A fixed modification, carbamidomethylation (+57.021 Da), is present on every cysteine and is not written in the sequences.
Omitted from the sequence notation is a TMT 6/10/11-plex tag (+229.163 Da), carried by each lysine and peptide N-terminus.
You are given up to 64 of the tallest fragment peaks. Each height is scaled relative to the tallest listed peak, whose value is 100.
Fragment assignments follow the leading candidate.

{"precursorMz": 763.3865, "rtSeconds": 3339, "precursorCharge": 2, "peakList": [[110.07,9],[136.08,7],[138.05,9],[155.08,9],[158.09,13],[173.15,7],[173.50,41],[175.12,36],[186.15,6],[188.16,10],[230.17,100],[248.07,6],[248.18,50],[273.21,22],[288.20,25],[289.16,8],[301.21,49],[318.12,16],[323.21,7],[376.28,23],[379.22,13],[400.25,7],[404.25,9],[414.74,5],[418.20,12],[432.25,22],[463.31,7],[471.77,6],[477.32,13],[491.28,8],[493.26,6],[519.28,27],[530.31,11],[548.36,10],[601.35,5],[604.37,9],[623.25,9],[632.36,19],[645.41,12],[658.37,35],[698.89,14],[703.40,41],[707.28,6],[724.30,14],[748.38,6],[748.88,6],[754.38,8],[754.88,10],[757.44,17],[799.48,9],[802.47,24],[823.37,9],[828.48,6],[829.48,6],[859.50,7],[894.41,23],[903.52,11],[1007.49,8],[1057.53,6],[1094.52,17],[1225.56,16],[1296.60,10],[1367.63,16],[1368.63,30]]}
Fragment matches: 175.12 = y1 +R; 623.25 = y6; 724.30 = y7 +T; 823.37 = y8 +V; 894.41 = y9 +A; 1007.49 = y10 +I; 1094.52 = y11 +S; 1225.56 = y12 +M; 301.21 = b1 +A; 432.25 = b2 +M; 519.28 = b3 +S; 632.36 = b4 +I; 703.40 = b5 +A; 802.47 = b6 +V; 903.52 = b7 +T; 158.09 = y1-NH3; 318.12 = y2-NH3; 707.28 = y7-NH3; 273.21 = a1; 404.25 = a2; 491.28 = a3; 604.37 = a4; 754.38 = p-H2O^2; 248.07 = int(SC); 230.17 = whole tag; 754.88 = p-H2O^2 iso1
Candidates: {"AMSIAVTGSGSCR": "99%"}
Modifications: only the fixed ones
Molecular formula: C58[13C]4H109N18[15N]O21S2
Calculated monoisotopic mass: 1524.7591 Da
Error: -0.5 ppm
Cleavages seen: 8 of 12
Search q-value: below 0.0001
Precursor neutral mass: 1524.758 Da
Order taken from the database: G8-C12

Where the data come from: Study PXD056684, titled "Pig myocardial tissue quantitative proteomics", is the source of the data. Taxonomy: Sus scrofa domesticus. The peptides come from proteins digested with trypsin. Fragmentation was carried out by HCD, with Orbitrap Fusion as the instrument.